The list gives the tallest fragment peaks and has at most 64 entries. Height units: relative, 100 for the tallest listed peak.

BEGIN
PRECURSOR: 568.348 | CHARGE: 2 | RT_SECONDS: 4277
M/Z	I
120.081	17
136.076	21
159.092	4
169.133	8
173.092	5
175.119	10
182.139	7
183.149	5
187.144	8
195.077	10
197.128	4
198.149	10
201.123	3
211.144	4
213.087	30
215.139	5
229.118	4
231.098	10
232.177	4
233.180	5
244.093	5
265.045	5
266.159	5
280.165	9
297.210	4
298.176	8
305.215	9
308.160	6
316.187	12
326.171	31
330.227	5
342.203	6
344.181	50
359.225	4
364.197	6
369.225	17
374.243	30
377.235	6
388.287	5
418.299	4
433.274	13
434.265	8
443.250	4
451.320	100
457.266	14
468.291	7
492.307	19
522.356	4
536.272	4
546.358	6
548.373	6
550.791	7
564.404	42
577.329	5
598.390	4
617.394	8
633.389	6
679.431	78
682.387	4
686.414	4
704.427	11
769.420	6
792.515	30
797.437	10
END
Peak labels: 451.320 y1 +K[TMTpro], 564.404 y2 +I, 679.431 y3 +D, 792.515 y4 +L, 231.098 b2 +[Acetyl]-ST, 344.181 b3 +L, 457.266 b4 +L, 213.087 b2-H2O, 326.171 b3-H2O, 316.187 a3, 187.144 int. TL-CO, 197.128 int. TL-H2O, 201.123 int. LD-CO, 215.139 int. TL, 229.118 int. LD, 342.203 int. LLD, 443.250 int. TLLD, 305.215 cleaved tag
Top candidate: [Acetyl]-STLLDIK[TMTpro]
Conf.: very strong
Molecular formula: C45[13C]7H91N9[15N]2O16
Theoretical neutral mass: 1134.6821 Da
Intensity explained: 55%
Bond coverage: 5 of 6
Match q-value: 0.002
Protein's organism: Mus musculus
Precursor neutral mass: 1134.681 Da
Residues whose order the peaks leave open: S1-T2

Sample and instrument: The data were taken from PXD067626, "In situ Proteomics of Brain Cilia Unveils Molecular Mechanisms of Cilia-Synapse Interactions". Sample source (organism): Mus musculus. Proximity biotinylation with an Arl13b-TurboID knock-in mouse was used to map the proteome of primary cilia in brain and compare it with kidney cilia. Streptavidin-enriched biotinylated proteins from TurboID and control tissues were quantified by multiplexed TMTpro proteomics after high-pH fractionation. Recorded for this sample: extract: streptavidin-enriched biotinylated proteins; fraction: fraction 5. Digestion: trypsin. Dissociation method: HCD.